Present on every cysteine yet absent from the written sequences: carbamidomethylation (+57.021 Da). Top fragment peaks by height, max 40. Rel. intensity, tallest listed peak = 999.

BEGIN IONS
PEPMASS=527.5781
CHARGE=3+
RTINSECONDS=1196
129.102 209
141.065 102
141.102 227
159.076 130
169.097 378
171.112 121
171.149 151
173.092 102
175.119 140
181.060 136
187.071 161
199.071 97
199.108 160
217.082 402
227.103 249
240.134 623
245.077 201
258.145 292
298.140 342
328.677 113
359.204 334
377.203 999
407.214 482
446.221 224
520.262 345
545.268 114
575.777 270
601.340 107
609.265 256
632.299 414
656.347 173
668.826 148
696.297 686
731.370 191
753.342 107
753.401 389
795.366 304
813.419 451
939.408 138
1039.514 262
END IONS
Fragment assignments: {"175.12": "y1", "359.20": "y3", "601.34": "y5", "813.42": "y7", "407.21": "y7 2+", "1039.51": "y9", "520.26": "y9 2+", "668.83": "y12 2+", "446.22": "y12 3+", "245.08": "b2", "575.78": "y10-H2O 2+", "217.08": "a2", "298.14": "int(EPA)"}
First choice: DEPAEPEPDNKPSR
Assignment confidence: high, 90%
Modifications: none; Error: +0.7 ppm; Backbone bonds with an ion: 6 of 13; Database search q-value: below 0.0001; Organism: Sparus aurata; Measured neutral mass: 1579.712 Da; Order taken from the database: D1-E2, P3-E5, P6-E7, P8-D9, N10-K11, P12-S13

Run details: This sample is of Sparus aurata origin. Sample conditions: material: skin mucus; treatment: hypoxia. Proteolysis was carried out with trypsin. MS used: Q Exactive.